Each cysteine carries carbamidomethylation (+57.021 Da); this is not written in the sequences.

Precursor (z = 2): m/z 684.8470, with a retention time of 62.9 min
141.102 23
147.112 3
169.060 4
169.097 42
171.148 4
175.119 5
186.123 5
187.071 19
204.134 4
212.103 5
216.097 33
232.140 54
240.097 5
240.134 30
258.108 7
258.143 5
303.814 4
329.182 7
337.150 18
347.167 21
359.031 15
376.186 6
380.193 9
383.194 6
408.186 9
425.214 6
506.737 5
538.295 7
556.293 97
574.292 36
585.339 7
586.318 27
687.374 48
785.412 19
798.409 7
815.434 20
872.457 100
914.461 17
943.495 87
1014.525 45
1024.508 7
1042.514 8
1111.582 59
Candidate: EGAPAAGQIQVDGR [high, 99%]
Mods: none
Molecular formula: C56H93N19O21
Calculated mass: 1367.6793 Da
Explained intensity: 79%
Cleavages seen: 11 of 13
Protein match: histidine kinase (B9G79_15325, A0A1Z3NBI7)
Residues: 366-379
Organism: Bdellovibrio bacteriovorus
Precursor neutral mass: 1367.679 Da
Peak identities: {"int. AP-CO": 141.102, "b2-H2O": 169.060, "int. AP": 169.097, "y1": 175.119, "b2": 187.071, "y2": 232.140, "b3-H2O": 240.097, "int. APA": 240.134, "b3": 258.108, "b4-H2O": 337.150, "y3": 347.167, "b5-H2O": 408.186, "int. PAAGQ": 425.214, "int. PAAGQI": 538.295, "y11++": 556.293, "y5": 574.292, "y6": 687.374, "y7-NH3": 798.409, "y7": 815.434, "y8": 872.457, "y9": 943.495, "y10": 1014.525, "y11": 1111.582}

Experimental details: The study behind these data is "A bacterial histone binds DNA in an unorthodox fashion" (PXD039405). Experimental condition: organism: Bdellovibrio bacteriovorus; material: cells; extract: whole cell extract; method: Q Exactive, HCD, 120 min gradient. enzyme=trypsin. Fragmentation used: HCD.